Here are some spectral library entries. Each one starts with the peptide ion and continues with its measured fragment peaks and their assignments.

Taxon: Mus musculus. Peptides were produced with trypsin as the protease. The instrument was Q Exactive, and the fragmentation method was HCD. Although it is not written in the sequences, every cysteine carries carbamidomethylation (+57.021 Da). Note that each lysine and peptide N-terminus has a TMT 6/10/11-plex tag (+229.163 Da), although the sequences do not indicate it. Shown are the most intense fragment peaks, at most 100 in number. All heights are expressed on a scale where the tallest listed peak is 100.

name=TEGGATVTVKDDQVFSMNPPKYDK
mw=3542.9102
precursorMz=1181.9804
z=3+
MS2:
m/z: 100.342 | I: 4.20,
m/z: 109.125 | I: 4.94,
m/z: 113.837 | I: 4.28,
m/z: 114.982 | I: 4.85,
m/z: 125.450 | I: 4.59,
m/z: 137.433 | I: 5.43,
m/z: 141.530 | I: 5.36,
m/z: 151.784 | I: 4.65,
m/z: 179.671 | I: 4.89,
m/z: 182.888 | I: 4.58,
m/z: 188.160 | I: 6.45,
m/z: 191.721 | I: 4.69,
m/z: 230.171 | I: 100.00 [intact tag],
m/z: 239.863 | I: 4.74,
m/z: 287.191 | I: 5.23,
m/z: 288.042 | I: 5.35,
m/z: 288.058 | I: 5.10,
m/z: 291.009 | I: 5.27,
m/z: 291.807 | I: 5.15,
m/z: 291.945 | I: 4.32,
m/z: 303.807 | I: 4.61,
m/z: 331.218 | I: 11.04 [b1],
m/z: 376.275 | I: 71.04 [y1],
m/z: 394.491 | I: 4.65,
m/z: 460.261 | I: 20.62 [b2],
m/z: 475.342 | I: 5.11,
m/z: 517.283 | I: 6.77 [b3],
m/z: 554.843 | I: 10.90 [y5++],
m/z: 574.306 | I: 7.05 [b4],
m/z: 600.243 | I: 5.66,
m/z: 603.368 | I: 27.64 [y6++],
m/z: 603.870 | I: 30.18 [y6++ isotope],
m/z: 618.899 | I: 5.25,
m/z: 645.340 | I: 17.13 [b5],
m/z: 654.366 | I: 5.77 [y3],
m/z: 741.249 | I: 5.64,
m/z: 759.427 | I: 8.65 [b11++],
m/z: 760.434 | I: 10.90,
m/z: 815.984 | I: 5.15,
m/z: 816.947 | I: 39.65 [b12++],
m/z: 830.459 | I: 19.89 [internal PPKYD],
m/z: 880.975 | I: 8.95 [b13++],
m/z: 881.479 | I: 19.24,
m/z: 917.010 | I: 8.14,
m/z: 930.508 | I: 8.21 [b14++],
m/z: 931.013 | I: 10.93 [b14++ isotope],
m/z: 931.509 | I: 21.57 [b14++ 2nd isotope],
m/z: 946.502 | I: 6.59 [b8],
m/z: 1003.349 | I: 6.29,
m/z: 1005.048 | I: 5.63,
m/z: 1013.154 | I: 5.98,
m/z: 1039.056 | I: 6.68 [b16-NH3++],
m/z: 1048.049 | I: 7.00,
m/z: 1108.685 | I: 7.29 [y5],
m/z: 1148.579 | I: 6.62,
m/z: 1162.089 | I: 5.38,
m/z: 1170.101 | I: 7.17 [b18++],
m/z: 1170.604 | I: 23.95,
m/z: 1205.731 | I: 23.39 [y6],
m/z: 1378.866 | I: 6.93
END
Confidence: near certain, 99%

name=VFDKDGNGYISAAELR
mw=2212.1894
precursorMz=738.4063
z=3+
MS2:
m/z: 102.055 | I: 3.06 [E immonium],
m/z: 110.072 | I: 9.33,
m/z: 112.087 | I: 3.86 [R-NH3 immonium],
m/z: 115.087 | I: 4.00,
m/z: 116.071 | I: 3.10,
m/z: 120.081 | I: 4.47 [F immonium],
m/z: 136.076 | I: 8.54 [Y immonium],
m/z: 156.113 | I: 6.23,
m/z: 157.109 | I: 2.52 [y1-H2O],
m/z: 158.093 | I: 11.07 [y1-NH3],
m/z: 173.150 | I: 4.84,
m/z: 175.119 | I: 33.50 [y1],
m/z: 175.157 | I: 3.68,
m/z: 176.160 | I: 6.15,
m/z: 186.153 | I: 7.21,
m/z: 188.160 | I: 8.70,
m/z: 201.087 | I: 3.46 [internal AE],
m/z: 215.139 | I: 2.37 [internal EL-CO],
m/z: 229.166 | I: 3.10,
m/z: 230.170 | I: 100.00 [intact tag],
m/z: 240.098 | I: 4.07,
m/z: 243.135 | I: 2.56 [internal EL],
m/z: 246.156 | I: 8.22,
m/z: 271.177 | I: 7.32 [y2-NH3],
m/z: 288.203 | I: 50.54 [y2],
m/z: 301.244 | I: 16.25 [a1],
m/z: 313.244 | I: 2.44,
m/z: 329.239 | I: 19.98 [b1],
m/z: 331.218 | I: 2.78,
m/z: 356.185 | I: 6.03,
m/z: 359.214 | I: 4.75,
m/z: 376.276 | I: 17.25,
m/z: 386.261 | I: 9.22,
m/z: 393.234 | I: 3.50,
m/z: 471.349 | I: 6.76,
m/z: 472.790 | I: 2.83,
m/z: 473.293 | I: 5.53 [internal DK],
m/z: 473.329 | I: 11.74,
m/z: 476.307 | I: 5.39 [b2],
m/z: 489.362 | I: 4.44,
m/z: 496.323 | I: 3.61,
m/z: 506.317 | I: 2.68,
m/z: 507.318 | I: 3.11,
m/z: 532.313 | I: 21.26 [b5++],
m/z: 545.304 | I: 5.52,
m/z: 559.322 | I: 2.67 [y5],
m/z: 560.346 | I: 3.57,
m/z: 574.305 | I: 9.33,
m/z: 584.433 | I: 2.57,
m/z: 591.335 | I: 26.15 [b3],
m/z: 616.885 | I: 5.09,
m/z: 617.846 | I: 6.56 [b7++],
m/z: 646.355 | I: 19.65 [y6],
m/z: 671.893 | I: 2.74,
m/z: 678.390 | I: 2.99,
m/z: 689.704 | I: 2.33,
m/z: 706.387 | I: 2.58,
m/z: 711.366 | I: 3.36,
m/z: 713.477 | I: 3.01,
m/z: 713.891 | I: 8.17,
m/z: 727.888 | I: 13.55 [b9++],
m/z: 728.390 | I: 13.60 [b9++ isotope],
m/z: 735.389 | I: 2.74 [internal FDKD],
m/z: 736.137 | I: 3.06,
m/z: 759.439 | I: 3.93 [y7],
m/z: 770.935 | I: 2.28,
m/z: 784.432 | I: 6.06 [b10++],
m/z: 811.940 | I: 7.26 [y13++],
m/z: 812.440 | I: 11.15 [y13++ isotope],
m/z: 818.944 | I: 6.10 [b11-H2O++],
m/z: 819.441 | I: 9.23 [b11-NH3++],
m/z: 827.945 | I: 5.00 [b11++],
m/z: 836.935 | I: 6.67,
m/z: 854.459 | I: 4.17 [b12-H2O++],
m/z: 863.467 | I: 3.40 [b12++],
m/z: 863.970 | I: 4.76 [b12++ isotope],
m/z: 873.451 | I: 3.30,
m/z: 874.453 | I: 6.53,
m/z: 898.984 | I: 2.64 [b13++],
m/z: 899.484 | I: 4.70 [b13++ isotope],
m/z: 906.504 | I: 3.13,
m/z: 907.502 | I: 3.62,
m/z: 909.505 | I: 3.57,
m/z: 920.486 | I: 2.61,
m/z: 922.496 | I: 2.36 [y8],
m/z: 942.991 | I: 3.78 [y15++],
m/z: 964.008 | I: 4.32,
m/z: 979.524 | I: 5.07 [y9],
m/z: 987.540 | I: 2.73,
m/z: 993.023 | I: 2.55,
m/z: 1020.029 | I: 3.28,
m/z: 1021.033 | I: 4.80,
m/z: 1028.544 | I: 5.54,
m/z: 1029.042 | I: 9.80,
m/z: 1150.585 | I: 15.66 [y11],
m/z: 1318.775 | I: 3.12,
m/z: 1320.784 | I: 2.57,
m/z: 1321.769 | I: 2.37,
m/z: 1466.743 | I: 2.61,
m/z: 1467.750 | I: 2.61
END
Confidence: near certain, 99%

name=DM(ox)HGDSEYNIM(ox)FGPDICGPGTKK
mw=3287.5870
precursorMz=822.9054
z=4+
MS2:
m/z: 110.072 | I: 23.25 [H immonium],
m/z: 120.081 | I: 10.14 [F immonium],
m/z: 136.076 | I: 29.49 [Y immonium],
m/z: 155.082 | I: 6.73 [internal GP],
m/z: 175.119 | I: 4.11,
m/z: 176.160 | I: 7.93,
m/z: 180.102 | I: 21.61,
m/z: 185.092 | I: 6.87 [internal PD-CO],
m/z: 188.160 | I: 4.14,
m/z: 199.072 | I: 3.98,
m/z: 200.140 | I: 7.56,
m/z: 213.087 | I: 35.11 [internal PD],
m/z: 221.104 | I: 6.11,
m/z: 230.170 | I: 60.94 [intact tag],
m/z: 231.113 | I: 6.90,
m/z: 261.127 | I: 6.70 [internal IM(ox)],
m/z: 267.117 | I: 9.01 [internal M(ox)F-CO],
m/z: 269.153 | I: 12.38,
m/z: 270.109 | I: 24.32 [internal GPD],
m/z: 278.113 | I: 12.62 [internal YN],
m/z: 283.150 | I: 11.74,
m/z: 295.111 | I: 9.83 [internal M(ox)F],
m/z: 301.152 | I: 14.49,
m/z: 311.661 | I: 7.66,
m/z: 315.150 | I: 8.15 [b3++],
m/z: 317.202 | I: 7.17 [a1],
m/z: 343.660 | I: 6.87 [b4++],
m/z: 345.197 | I: 48.29 [b1],
m/z: 352.133 | I: 6.84 [internal M(ox)FG],
m/z: 355.198 | I: 11.68,
m/z: 369.175 | I: 38.82,
m/z: 376.276 | I: 40.26 [y1],
m/z: 401.174 | I: 42.09 [b5++],
m/z: 403.685 | I: 23.14,
m/z: 412.691 | I: 18.75,
m/z: 417.178 | I: 7.57 [internal FGPD],
m/z: 428.234 | I: 12.42 [b2-CH4SO],
m/z: 430.691 | I: 4.11,
m/z: 435.684 | I: 13.42 [b6-H2O++],
m/z: 444.690 | I: 22.41 [b6++],
m/z: 454.209 | I: 9.05,
m/z: 463.214 | I: 9.19,
m/z: 468.207 | I: 29.15,
m/z: 477.212 | I: 45.75,
m/z: 492.233 | I: 6.85 [b2],
m/z: 494.331 | I: 5.70,
m/z: 494.832 | I: 36.13 [y5++],
m/z: 495.214 | I: 18.99,
m/z: 500.206 | I: 45.65 [b7-H2O++],
m/z: 509.212 | I: 58.40 [b7++],
m/z: 514.338 | I: 4.00 [y6-H2O++],
m/z: 523.344 | I: 68.70 [y6++],
m/z: 537.298 | I: 8.40,
m/z: 544.747 | I: 6.36,
m/z: 558.745 | I: 17.20,
m/z: 565.294 | I: 18.13 [b3-CH4SO],
m/z: 576.746 | I: 17.14,
m/z: 581.739 | I: 4.03 [b8-H2O++],
m/z: 590.743 | I: 25.85 [b8++],
m/z: 594.848 | I: 6.71 [y7-NH3++],
m/z: 601.297 | I: 6.75 [a3],
m/z: 602.856 | I: 8.67,
m/z: 603.358 | I: 66.70 [y7++],
m/z: 606.759 | I: 12.46,
m/z: 615.765 | I: 34.81,
m/z: 616.266 | I: 35.74,
m/z: 622.313 | I: 7.02 [b4-CH4SO],
m/z: 625.256 | I: 13.96,
m/z: 629.292 | I: 24.65 [b3],
m/z: 633.765 | I: 7.15,
m/z: 638.758 | I: 13.17 [b9-H2O++],
m/z: 639.254 | I: 18.46 [b9-NH3++],
m/z: 647.764 | I: 100.00 [b9++],
m/z: 650.304 | I: 6.76,
m/z: 659.900 | I: 65.48 [y8++],
m/z: 663.798 | I: 7.70,
m/z: 672.306 | I: 7.55,
m/z: 690.809 | I: 7.25,
m/z: 704.307 | I: 15.22 [b10++],
m/z: 717.415 | I: 11.68 [y9++],
m/z: 733.534 | I: 11.10 [y2],
m/z: 737.344 | I: 23.88 [b5-CH4SO],
m/z: 765.940 | I: 38.94 [y10++],
m/z: 794.451 | I: 38.84 [y11++],
m/z: 801.342 | I: 13.02 [b5],
m/z: 831.527 | I: 6.77,
m/z: 867.986 | I: 25.68 [y12++],
m/z: 868.486 | I: 32.06 [y12++ isotope],
m/z: 872.973 | I: 6.85,
m/z: 888.553 | I: 3.99,
m/z: 909.505 | I: 19.24 [y13-CH4SO++],
m/z: 941.499 | I: 7.09 [y13++],
m/z: 953.416 | I: 10.03 [b7-CH4SO],
m/z: 988.657 | I: 26.12 [y5],
m/z: 1017.413 | I: 8.48 [b7],
m/z: 1045.675 | I: 24.93 [y6],
m/z: 1048.577 | I: 6.08,
m/z: 1205.710 | I: 20.51 [y7],
m/z: 1294.526 | I: 3.83 [b9],
m/z: 1430.754 | I: 7.71
END
Confidence: near certain, 99%